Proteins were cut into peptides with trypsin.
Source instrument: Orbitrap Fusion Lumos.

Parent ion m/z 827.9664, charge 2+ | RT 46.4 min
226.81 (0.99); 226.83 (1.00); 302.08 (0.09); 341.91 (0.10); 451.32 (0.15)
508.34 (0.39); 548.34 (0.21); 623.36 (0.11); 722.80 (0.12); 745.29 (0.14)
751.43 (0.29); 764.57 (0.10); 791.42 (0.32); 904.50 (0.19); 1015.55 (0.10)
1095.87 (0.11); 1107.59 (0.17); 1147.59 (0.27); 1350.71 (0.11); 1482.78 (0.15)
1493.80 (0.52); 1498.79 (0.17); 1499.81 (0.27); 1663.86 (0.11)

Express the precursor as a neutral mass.
1653.918 Da. Working: subtract the proton mass 1.00728 from the m/z, then multiply by 2.

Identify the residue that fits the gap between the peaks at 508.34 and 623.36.
Spacing 115.02 -> aspartate (D), residue mass 115.03.

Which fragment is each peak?
451.32 [y1] | 508.34 [y2] | 623.36 [y3] | 751.43 [y4] | 1107.59 [y7] | 548.34 [b3] | 791.42 [b5] | 904.50 [b6] | 1147.59 [b8]

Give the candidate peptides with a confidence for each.
[TMTpro]-GSVENIQDGK[TMTpro]
How sure: 99%
Other possibilities: none